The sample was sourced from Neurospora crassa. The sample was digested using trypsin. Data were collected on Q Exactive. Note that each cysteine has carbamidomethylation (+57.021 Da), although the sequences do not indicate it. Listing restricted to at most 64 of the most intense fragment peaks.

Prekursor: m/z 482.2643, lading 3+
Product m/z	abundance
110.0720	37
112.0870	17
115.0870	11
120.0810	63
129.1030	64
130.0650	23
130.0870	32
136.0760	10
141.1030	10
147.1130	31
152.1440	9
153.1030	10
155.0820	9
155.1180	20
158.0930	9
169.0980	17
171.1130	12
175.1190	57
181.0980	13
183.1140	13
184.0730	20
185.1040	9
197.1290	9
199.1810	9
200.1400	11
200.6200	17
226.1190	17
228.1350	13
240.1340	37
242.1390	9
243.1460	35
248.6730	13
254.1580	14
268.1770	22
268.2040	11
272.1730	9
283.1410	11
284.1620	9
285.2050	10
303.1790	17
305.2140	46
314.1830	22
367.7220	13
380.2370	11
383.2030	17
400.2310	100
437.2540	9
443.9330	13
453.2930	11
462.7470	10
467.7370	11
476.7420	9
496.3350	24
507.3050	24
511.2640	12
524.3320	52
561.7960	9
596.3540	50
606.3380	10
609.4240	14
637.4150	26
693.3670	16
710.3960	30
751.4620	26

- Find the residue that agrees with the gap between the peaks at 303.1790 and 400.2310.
  That is a gap of 97.0520, so it matches proline (P) (residue mass 97.0528).

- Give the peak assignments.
  - 175.1190: y1+ +R
- 303.1790: y2+ +Q
- 400.2310: y3+ +P
- 200.6200: y3++
- 285.2050: b2+ +KR
- 453.2930: b4+ +PA
- 524.3320: b5+ +A
- 637.4150: b6+ +L
- 751.4620: b7+ +N
- 158.0930: y1-NH3+
- 383.2030: y3-NH3+
- 242.1390: y4-H3PO4++
- 596.3540: y5-H3PO4+
- 710.3960: y6-H3PO4+
- 268.1770: b2-NH3+
- 507.3050: b5-NH3+
- 254.1580: b5-NH3++
- 367.7220: b7-NH3++
- 496.3350: a5+
- 609.4240: a6+
- 240.1340: int PAA
- 112.0870: R-NH3 immonium

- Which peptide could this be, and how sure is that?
    KRPAALNLT[+79.9663]PQR 0.99

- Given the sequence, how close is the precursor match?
  -0.1 ppm, based on a calculated m/z of 482.2643.

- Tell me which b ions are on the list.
  b2, b4, b5, b6 and b7.